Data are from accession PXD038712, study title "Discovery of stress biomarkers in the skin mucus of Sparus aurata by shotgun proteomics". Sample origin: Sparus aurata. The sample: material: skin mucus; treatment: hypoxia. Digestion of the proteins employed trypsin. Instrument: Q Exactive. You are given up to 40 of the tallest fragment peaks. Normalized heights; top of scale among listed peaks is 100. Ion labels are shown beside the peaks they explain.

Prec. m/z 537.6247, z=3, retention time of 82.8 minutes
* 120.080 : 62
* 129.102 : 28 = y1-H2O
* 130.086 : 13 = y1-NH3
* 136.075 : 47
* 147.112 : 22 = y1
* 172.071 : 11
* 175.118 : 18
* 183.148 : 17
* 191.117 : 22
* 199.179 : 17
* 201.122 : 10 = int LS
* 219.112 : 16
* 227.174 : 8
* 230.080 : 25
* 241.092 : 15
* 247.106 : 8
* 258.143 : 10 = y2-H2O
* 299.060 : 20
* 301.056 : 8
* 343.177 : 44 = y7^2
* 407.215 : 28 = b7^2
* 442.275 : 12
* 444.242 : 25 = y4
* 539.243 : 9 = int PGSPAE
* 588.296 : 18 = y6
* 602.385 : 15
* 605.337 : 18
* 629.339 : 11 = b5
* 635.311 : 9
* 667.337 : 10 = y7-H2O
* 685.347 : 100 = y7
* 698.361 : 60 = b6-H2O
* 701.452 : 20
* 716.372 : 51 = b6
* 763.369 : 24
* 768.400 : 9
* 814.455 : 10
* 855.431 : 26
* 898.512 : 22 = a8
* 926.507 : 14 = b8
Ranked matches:
1) IRDMLSPLPGSPAEK (very strong)
PTMs: none
Molecular formula: C70H119N19O22S
Matched intensity: 52%
Backbone bonds with an ion: 7 of 14
Protein: Biliverdin reductase A (blvra, A0A671UCA6)